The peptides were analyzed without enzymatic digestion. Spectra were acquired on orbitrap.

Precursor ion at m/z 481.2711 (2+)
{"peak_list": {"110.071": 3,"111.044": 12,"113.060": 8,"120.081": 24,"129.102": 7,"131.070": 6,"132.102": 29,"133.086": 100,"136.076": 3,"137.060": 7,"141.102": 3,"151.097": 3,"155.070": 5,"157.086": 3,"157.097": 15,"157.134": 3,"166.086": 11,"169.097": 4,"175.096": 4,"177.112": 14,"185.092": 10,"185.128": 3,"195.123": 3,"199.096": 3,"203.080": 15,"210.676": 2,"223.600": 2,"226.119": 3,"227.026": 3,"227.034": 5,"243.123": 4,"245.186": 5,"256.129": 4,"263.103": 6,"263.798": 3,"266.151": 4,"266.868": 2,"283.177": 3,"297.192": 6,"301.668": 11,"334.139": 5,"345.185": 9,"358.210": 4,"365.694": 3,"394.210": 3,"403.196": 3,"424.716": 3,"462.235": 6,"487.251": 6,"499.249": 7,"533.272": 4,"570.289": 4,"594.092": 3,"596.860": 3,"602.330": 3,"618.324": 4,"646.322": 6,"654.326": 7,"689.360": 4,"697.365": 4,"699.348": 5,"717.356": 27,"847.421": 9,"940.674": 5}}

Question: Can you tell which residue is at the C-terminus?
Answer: That is leucine or isoleucine (L/I).

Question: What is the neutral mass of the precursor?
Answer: Subtract 1.00728 from the m/z and multiply the result by 2: 960.528 Da.

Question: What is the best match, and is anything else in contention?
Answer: SPAKDFALL
Match probability: 0.99

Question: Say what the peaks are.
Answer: 132.102 is y1 | 717.356 is b7 | 120.081 is F immonium | 157.097 is a2 | 185.092 is b2 | 499.249 is b5 | 297.192 is internal-PAK | 462.235 is internal-AKDF | 646.322 is b6 | 699.348 is b7-H2O | 334.139 is internal-DFA | 245.186 is y2 | 256.129 is b3 | 618.324 is a6 | 689.360 is a7

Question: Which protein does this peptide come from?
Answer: Galactoside alpha-(1,2)-fucosyltransferase 2 (FUT2, Q10981), residues 270 to 278.

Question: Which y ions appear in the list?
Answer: y1 and y2.

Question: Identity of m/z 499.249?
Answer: The peak at m/z 499.249 is assigned to b5, which represents the first 5 residues (SPAKD), charge 1+.